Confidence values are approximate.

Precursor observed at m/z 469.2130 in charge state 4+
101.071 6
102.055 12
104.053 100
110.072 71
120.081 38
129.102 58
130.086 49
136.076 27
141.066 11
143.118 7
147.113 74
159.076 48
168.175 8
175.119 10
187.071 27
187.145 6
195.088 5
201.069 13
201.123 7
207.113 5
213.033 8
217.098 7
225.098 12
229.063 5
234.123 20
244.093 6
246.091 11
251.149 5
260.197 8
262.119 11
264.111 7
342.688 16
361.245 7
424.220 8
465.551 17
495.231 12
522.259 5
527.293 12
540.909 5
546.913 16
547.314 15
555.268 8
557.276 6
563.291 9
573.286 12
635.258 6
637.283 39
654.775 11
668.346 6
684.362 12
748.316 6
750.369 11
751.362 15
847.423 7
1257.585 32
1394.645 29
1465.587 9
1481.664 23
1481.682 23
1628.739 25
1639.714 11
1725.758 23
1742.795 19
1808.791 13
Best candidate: MNFSHGSHEYHGETIK, very high, 99%
Mods: none; Error: +0.8 ppm; Share of listed intensity explained: 71%; Backbone bonds with an ion: 12 of 15; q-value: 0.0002; Protein match: Pyruvate kinase PKM isoform X1 (pkma, A0AC58HSQ6); Residues: 98-113; Taxon: Danio rerio; Residues whose order the peaks leave open: G6-S7, H8-E9, G12-E13
Peaks accounted for: y(1) at 147.113 | y(2) at 260.197 | y(3) at 361.245 | y(5) at 547.314 | y(6) at 684.362 | y(6)²⁺ at 342.688 | y(7) at 847.423 | y(7)²⁺ at 424.220 | y(9)²⁺ at 557.276 | y(11) at 1257.585 | y(12) at 1394.645 | y(12)³⁺ at 465.551 | y(13) at 1481.682 | y(14) at 1628.739 | y(15) at 1742.795 | b(2) at 246.091 | y(1)-H2O at 129.102 | y(1)-NH3 at 130.086 | y(15)-NH3 at 1725.758 | b(2)-NH3 at 229.063 | internal GE-CO at 159.076 | internal GE at 187.071 | internal HG at 195.088 | internal SH at 225.098 | internal NF-CO at 234.123 | internal NF at 262.119 | immonium E at 102.055 | immonium M at 104.053 | immonium H at 110.072 | immonium F at 120.081 | immonium Y at 136.076

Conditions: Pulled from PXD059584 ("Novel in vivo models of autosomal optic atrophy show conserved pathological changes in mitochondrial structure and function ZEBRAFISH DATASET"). This sample is of Danio rerio origin. Recorded for this sample: material: larval heads. Protease used: trypsin. Measurements were performed with Q Exactive as the instrument. Fragments with a clear isotope pattern were recalculated as singly charged ions.